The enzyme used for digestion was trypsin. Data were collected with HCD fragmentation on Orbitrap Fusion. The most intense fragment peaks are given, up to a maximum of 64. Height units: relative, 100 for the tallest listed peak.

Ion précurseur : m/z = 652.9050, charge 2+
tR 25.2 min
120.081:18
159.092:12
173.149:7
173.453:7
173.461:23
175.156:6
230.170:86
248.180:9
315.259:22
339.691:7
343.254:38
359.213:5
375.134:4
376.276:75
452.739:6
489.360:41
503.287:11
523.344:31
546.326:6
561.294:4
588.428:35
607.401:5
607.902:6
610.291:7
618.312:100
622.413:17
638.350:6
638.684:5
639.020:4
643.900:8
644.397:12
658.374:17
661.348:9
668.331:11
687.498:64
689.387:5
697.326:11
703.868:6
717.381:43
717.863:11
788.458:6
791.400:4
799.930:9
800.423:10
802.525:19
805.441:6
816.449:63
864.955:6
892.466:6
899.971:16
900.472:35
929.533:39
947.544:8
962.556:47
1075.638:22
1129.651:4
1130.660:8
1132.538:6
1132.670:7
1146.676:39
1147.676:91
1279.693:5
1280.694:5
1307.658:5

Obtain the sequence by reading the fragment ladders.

Since the precursor at m/z 652.9050 has charge 2+, its neutral mass is 1303.795 Da.

y series, C-terminal end first, starting from the mass of water plus a proton (19.018):
y1 376.276: +357.258 = K(+229.16)
y2 489.360: +113.084 = L/I
y3 588.428: +99.068 = V
y4 687.498: +99.070 = V
y5 802.525: +115.027 = D
y6 962.556: +160.031 = C(+57.02)
What is left from the last y ion to MH+: 342.25 = L/I with the terminal +229.16

b ions: N-terminus first, starting mass one proton (1.007):
b1 343.254: +342.247 = L/I with the terminal +229.16
b2 503.287: +160.033 = C(+57.02)
b3 618.312: +115.025 = D
b4 717.381: +99.069 = V
b5 816.449: +99.068 = V
b6 929.533: +113.084 = L/I
What is left from the last b ion to MH+ less water: 357.26 = K(+229.16)

The matched peptide reads [TMT6plex]-LC[Carbamidomethyl]DVVIK[TMT6plex] and has a calculated mass of 1303.794 Da. The masses do not tell L from I, so that choice is not read from the ladders.

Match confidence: 99%
Identified fragments: intact tag at 230.170, a1 at 315.259, b1 at 343.254, internal C[Carbamidomethyl]DV at 375.134, y1 at 376.276, y2 at 489.360, b2 at 503.287, y3 at 588.428, b3 at 618.312, parent-H2O++ at 643.900, parent-NH3++ at 644.397, y4 at 687.498, a4 at 689.387, b4 at 717.381, a5 at 788.458, y5 at 802.525, b5 at 816.449, b6 at 929.533, y6 at 962.556